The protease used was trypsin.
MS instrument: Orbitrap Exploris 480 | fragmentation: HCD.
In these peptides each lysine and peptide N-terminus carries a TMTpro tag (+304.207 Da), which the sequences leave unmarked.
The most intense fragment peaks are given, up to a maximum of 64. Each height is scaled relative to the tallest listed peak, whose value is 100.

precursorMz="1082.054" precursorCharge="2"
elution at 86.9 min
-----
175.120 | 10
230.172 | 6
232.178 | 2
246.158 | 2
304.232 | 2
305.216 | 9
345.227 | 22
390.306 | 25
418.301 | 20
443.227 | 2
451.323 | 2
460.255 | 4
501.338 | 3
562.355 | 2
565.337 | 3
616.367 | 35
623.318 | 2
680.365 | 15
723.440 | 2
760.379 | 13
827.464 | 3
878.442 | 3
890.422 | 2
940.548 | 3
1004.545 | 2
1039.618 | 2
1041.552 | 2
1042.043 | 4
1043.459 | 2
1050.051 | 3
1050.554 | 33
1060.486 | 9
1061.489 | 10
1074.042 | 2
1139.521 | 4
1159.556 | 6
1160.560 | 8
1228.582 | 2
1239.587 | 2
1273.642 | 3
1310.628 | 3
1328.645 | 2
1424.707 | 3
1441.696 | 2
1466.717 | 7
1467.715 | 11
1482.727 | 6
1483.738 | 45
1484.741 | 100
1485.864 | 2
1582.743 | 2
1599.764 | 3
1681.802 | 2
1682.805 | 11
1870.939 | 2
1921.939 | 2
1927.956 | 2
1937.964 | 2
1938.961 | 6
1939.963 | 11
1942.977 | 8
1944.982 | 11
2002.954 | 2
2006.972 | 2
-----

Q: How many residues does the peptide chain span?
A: 16 amino acid residues.

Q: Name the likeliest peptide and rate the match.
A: IM[+15.9949]DPNIVGNEHYDVAR, confident, 99%

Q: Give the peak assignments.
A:
175.120 y1
246.158 y2
305.216 whole tag
345.227 y3
390.306 a1
418.301 b1
443.227 y4-NH3
460.255 y4
501.338 b2-CH4SO
565.337 b2
616.367 b3-CH4SO
623.318 y5
680.365 b3
760.379 y6
827.464 b5-CH4SO
940.548 b6-CH4SO
1004.545 b6
1039.618 b7-CH4SO
1043.459 y9-NH3
1050.051 prec-CH4SO²⁺
1060.486 y9
1061.489 y9 M+1
1159.556 y10
1160.560 y10 M+1
1466.717 y13-NH3
1467.715 y13-NH3 M+1
1483.738 y13
1681.802 y15-CH4SO

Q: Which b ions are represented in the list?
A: b1, b2, b3 and b6.

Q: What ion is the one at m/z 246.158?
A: The peak at m/z 246.158 belongs to y2, i.e. the last 2 residues (AR), charge 1+.

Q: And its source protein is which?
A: ATP synthase F(1) complex catalytic subunit beta, mitochondrial (Atp5f1b, P56480), residues 407 to 422.